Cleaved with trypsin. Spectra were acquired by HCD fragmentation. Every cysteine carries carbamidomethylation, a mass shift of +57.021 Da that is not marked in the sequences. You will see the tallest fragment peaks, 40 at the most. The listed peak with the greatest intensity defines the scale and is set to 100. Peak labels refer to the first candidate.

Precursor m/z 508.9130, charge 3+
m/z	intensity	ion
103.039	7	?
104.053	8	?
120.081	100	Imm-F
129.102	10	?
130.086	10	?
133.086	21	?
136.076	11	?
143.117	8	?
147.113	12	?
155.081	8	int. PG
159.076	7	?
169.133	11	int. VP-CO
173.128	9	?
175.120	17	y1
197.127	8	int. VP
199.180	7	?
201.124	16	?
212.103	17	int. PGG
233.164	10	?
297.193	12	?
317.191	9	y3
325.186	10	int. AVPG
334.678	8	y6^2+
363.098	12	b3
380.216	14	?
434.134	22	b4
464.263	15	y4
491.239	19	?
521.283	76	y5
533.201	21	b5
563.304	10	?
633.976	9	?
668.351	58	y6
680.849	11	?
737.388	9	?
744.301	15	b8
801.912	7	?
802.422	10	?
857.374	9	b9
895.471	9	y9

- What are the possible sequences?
  CSDAVPGGLFGFAAR
Estimated confidence: confident
Other contenders: none found

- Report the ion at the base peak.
  What appears at m/z 120.081 is Imm-F, namely the immonium ion of phenylalanine.

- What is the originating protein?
  Gem-associated protein 5 (GEMIN5, Q8TEQ6), residues 19 to 33.

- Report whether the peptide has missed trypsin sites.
  It has none.

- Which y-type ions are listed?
  y1, y3, y4, y5, y6 and y9.